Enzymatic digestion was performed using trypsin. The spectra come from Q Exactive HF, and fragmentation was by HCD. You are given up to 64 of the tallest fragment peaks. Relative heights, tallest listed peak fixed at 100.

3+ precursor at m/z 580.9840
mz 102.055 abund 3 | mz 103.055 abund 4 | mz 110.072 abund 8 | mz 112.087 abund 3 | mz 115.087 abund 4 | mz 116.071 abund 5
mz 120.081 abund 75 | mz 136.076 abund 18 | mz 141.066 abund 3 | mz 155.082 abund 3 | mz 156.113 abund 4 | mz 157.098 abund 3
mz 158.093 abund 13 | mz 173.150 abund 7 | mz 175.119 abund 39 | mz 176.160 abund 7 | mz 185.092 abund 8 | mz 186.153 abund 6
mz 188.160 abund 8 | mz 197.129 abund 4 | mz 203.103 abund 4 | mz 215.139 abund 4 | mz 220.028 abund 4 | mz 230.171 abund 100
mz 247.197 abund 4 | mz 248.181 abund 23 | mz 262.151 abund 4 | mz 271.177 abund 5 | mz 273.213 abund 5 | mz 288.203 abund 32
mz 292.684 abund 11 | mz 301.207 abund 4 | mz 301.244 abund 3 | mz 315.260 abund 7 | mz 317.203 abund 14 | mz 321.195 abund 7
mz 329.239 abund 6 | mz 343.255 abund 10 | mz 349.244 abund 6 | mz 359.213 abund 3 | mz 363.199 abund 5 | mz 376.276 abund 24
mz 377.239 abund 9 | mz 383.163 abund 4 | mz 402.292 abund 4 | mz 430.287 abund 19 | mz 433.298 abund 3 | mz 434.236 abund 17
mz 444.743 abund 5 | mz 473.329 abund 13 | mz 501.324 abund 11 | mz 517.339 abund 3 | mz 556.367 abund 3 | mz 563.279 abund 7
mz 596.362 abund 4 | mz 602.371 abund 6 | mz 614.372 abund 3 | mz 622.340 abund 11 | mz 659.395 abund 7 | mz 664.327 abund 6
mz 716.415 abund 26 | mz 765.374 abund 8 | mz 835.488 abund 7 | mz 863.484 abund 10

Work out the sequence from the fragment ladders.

The precursor ion (m/z 580.9840, charge 3+) has a neutral mass of 1739.930 Da.

Start at 19.018 (water plus a proton) and follow the y series from the C-terminus:
y1 175.119: +156.101 = R
y2 262.151: +87.032 = S
y3 363.199: +101.048 = T
y4 434.236: +71.037 = A
y5 563.279: +129.043 = E
y6 664.327: +101.048 = T
y7 765.374: +101.047 = T
From: last y ion; to: whole peptide (MH+); difference: 975.56 = an unassigned stretch

The b-ion series, read from the N-terminus, with a start of 1.007 (one proton):
b1 317.203: +316.196 = S with the terminal +229.16
b2 430.287: +113.084 = L/I
b3 501.324: +71.037 = A
b4 602.371: +101.047 = T
b5 659.395: +57.024 = G
b6 716.415: +57.020 = G
b7 863.484: +147.069 = F

Joining the ladders at b 863.484 and y 765.374: 113.09 = L/I

[+229.1629]-SLATGGFITTEATSR matches; calculated mass 1739.926 Da. Note that the steps do not separate L from I.

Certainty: 99%
Marked peaks:
230.171 cleaved tag
120.081 imm(F)
175.119 y(1)+
716.415 b(6)+
430.287 b(2)+
434.236 y(4)+
317.203 b(1)+
158.093 y(1)-NH3+
473.329 a(3)+
501.324 b(3)+
863.484 b(7)+
185.092 internal TT-H2O
765.374 y(7)+
563.279 y(5)+
835.488 a(7)+
659.395 b(5)+
664.327 y(6)+
602.371 b(4)+
363.199 y(3)+
262.151 y(2)+
215.139 internal IT
203.103 internal TT
402.292 a(2)+
197.129 internal IT-H2O
112.087 imm(R-NH3)
102.055 imm(E)